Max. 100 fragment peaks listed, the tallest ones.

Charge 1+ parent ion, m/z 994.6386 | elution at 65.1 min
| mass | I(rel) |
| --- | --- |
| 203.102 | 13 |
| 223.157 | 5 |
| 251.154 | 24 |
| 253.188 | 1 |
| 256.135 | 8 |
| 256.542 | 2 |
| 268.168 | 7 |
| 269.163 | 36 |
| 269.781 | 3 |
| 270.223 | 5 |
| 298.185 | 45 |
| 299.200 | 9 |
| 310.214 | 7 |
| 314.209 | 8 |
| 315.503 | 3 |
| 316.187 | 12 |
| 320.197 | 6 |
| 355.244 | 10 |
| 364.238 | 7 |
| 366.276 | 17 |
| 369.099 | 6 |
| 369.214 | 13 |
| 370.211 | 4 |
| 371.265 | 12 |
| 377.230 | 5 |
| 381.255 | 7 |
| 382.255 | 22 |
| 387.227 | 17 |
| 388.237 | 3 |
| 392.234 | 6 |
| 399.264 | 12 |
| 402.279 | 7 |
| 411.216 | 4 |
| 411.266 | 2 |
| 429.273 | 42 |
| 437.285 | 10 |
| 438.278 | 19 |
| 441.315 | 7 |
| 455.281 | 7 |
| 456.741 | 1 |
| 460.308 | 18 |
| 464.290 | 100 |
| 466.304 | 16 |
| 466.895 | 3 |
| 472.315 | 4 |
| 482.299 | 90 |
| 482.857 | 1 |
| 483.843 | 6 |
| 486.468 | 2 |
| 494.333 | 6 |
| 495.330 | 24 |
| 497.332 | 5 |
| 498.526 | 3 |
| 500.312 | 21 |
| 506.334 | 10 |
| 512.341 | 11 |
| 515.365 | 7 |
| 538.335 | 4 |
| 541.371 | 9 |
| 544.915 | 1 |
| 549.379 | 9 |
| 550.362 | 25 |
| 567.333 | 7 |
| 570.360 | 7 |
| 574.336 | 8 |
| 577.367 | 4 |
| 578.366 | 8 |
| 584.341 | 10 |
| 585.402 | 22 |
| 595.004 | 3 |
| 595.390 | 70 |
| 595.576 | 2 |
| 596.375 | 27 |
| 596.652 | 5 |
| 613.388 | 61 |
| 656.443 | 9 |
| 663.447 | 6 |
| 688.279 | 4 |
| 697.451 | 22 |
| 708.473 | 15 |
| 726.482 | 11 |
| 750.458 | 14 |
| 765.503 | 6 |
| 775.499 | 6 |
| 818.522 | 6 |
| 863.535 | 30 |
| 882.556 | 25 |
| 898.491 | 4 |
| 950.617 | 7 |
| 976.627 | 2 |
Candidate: AILTTLIHL (low, 50%); alternatively ALITTILHL (low, 50%)
The sequence fits with Ile and with Leu.
Interpreted peaks, taking the likeliest candidate:
  251.154 y2-H2O
  269.163 y2
  270.223 a3
  316.187 int(LTT)
  364.238 y3-H2O
  371.265 a4
  381.255 b4-H2O
  382.255 y3
  399.264 b4
  429.273 int(ILTT)
  472.315 a5
  482.299 b5-H2O
  495.330 y4
  500.312 b5
  578.366 y5-H2O
  585.402 a6
  595.390 b6-H2O
  596.375 y5
  613.388 b6
  697.451 y6
  708.473 b7-H2O
  726.482 b7
  863.535 b8
  976.627 precursor-H2O

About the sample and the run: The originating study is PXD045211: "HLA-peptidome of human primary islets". The sample originates from Homo sapiens. Sample conditions: material: pancreatic islets; clinical group: non-diabetic donor; treatment: none (untreated); extract: HLA class I-bound peptides (W6/32 immunoprecipitation). Measurement was carried out with no protease digestion. What were the spectra measured on? timsTOF SCP.